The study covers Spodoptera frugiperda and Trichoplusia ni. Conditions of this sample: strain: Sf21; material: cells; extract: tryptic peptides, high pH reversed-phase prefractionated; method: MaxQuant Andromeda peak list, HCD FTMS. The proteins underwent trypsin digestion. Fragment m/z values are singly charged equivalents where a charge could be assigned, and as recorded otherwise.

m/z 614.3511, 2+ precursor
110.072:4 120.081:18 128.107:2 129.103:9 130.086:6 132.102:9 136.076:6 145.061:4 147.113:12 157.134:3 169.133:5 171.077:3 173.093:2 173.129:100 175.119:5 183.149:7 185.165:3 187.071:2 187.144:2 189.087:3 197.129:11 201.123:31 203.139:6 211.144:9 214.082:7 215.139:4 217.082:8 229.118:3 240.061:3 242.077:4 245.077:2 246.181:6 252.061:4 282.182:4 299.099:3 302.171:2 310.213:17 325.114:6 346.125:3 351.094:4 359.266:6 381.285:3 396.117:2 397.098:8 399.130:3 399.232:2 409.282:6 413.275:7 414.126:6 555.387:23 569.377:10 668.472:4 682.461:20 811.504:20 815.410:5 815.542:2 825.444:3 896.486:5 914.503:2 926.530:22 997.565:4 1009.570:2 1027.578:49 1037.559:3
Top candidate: SLTDELRPLAL - 99%
Mods: none
Chemical formula: C54H94N14O18
Calculated mass: 1226.6871 Da
Matched intensity: 59%
Cleavage: one end was not made by the enzyme
Residues the ladder does not order: S1-L2, P8-L9
Labelled peaks: y1 132.10; a2 173.13; internal-PL-CO 183.15; internal-LT-CO 187.14; internal-TD-CO 189.09; internal-LT-H2O 197.13; b2 201.12; y2 203.14; internal-PL 211.14; internal-LT 215.14; internal-TD 217.08; internal-DE 245.08; internal-PLA 282.18; b3 302.17; internal-TDE 346.13; y4 413.28; y5 569.38; y6 682.46; y7 811.50; y8 926.53; y9-H2O 1009.57; y9 1027.58